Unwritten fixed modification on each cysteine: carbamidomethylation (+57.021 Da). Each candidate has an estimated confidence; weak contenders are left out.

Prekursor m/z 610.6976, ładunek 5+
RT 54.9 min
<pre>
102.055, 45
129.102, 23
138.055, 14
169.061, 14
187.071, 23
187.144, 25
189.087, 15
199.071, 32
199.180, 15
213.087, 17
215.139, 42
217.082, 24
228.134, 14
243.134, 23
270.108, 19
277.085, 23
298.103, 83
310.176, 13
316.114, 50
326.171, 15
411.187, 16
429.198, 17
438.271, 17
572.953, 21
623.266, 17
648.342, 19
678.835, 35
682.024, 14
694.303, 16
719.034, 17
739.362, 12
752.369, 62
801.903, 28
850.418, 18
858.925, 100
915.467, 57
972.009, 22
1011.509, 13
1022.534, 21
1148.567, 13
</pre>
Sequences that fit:
* (+42.01)-GSELETAM(+15.99)ETLINVFHAHSGKEGDKYK, probability 99%
Modified residues: acetylation on the N-terminus and oxidation on M8
Calculated monoisotopic mass: 3048.4499 Da
Matched intensity: 86%
Protein match: Protein S100-A1 (S100A1, P23297)
Position in protein: 2-28
Measured neutral mass: 3048.452 Da
Fragment matches: 102.055 (E immonium), 129.102 (y1-18), 169.061 (b2-18), 187.071 (b2), 187.144 (int TL-28), 189.087 (int SE-28), 199.071 (int SE-18), 215.139 (int TL), 217.082 (int SE), 228.134 (int IN), 243.134 (int EL), 277.085 (int M(+15.99)E), 298.103 (b3-18), 310.176 (y2), 316.114 (b3), 411.187 (b4-18), 429.198 (b4), 438.271 (y3), 572.953 (y15^3+), 648.342 (y17^3+), 678.835 (y12^2+), 682.024 (y18^3+), 739.362 (y6), 752.369 (y13^2+), 801.903 (y14^2+), 858.925 (y15^2+), 915.467 (y16^2+), 972.009 (y17^2+), 1011.509 (y9), 1022.534 (y18^2+), 1148.567 (y10)

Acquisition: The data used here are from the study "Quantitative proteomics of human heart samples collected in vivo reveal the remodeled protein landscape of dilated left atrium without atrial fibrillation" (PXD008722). The sample was taken from Homo sapiens. Experimental condition: material: right atrium biopsy; clinical group: mitral valve regurgitation; fraction: 4. Proteolysis was carried out with trypsin. The spectra come from Q Exactive, and fragmentation was by HCD.